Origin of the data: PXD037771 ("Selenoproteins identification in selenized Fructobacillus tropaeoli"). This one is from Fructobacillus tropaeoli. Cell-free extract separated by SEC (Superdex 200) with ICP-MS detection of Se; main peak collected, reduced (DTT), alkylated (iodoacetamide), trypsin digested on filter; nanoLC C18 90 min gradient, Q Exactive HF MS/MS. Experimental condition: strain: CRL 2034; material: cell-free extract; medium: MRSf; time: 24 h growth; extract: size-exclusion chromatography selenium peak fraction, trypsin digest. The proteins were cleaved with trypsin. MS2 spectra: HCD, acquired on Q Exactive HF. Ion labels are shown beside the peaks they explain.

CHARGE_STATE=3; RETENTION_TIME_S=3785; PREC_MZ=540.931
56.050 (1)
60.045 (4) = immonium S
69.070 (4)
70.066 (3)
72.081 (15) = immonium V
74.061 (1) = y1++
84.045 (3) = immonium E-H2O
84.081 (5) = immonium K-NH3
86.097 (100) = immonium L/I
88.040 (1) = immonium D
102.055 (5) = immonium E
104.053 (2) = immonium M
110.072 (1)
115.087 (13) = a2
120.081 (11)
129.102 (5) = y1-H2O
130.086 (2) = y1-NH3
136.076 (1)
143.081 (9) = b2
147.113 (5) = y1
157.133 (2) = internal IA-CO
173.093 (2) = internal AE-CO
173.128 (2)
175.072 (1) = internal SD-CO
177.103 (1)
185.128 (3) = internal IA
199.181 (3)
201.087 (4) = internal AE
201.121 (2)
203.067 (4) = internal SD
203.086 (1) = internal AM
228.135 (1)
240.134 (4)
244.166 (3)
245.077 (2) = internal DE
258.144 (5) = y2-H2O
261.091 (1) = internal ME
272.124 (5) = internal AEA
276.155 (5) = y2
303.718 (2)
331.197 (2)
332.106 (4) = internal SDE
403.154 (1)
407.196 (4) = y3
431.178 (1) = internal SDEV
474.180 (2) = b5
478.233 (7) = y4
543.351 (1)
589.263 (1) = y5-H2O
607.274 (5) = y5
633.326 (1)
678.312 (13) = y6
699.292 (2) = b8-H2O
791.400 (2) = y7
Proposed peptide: AASDEVGSLIAEAMEK (99%)
PTMs: none
Matched intensity: 85%
Backbone bonds with an ion: 9 of 15
Source protein: Chaperonin GroEL (groEL, A0A3F3GZF0)
Organism: Fructobacillus tropaeoli
Observed mass: 1619.771 Da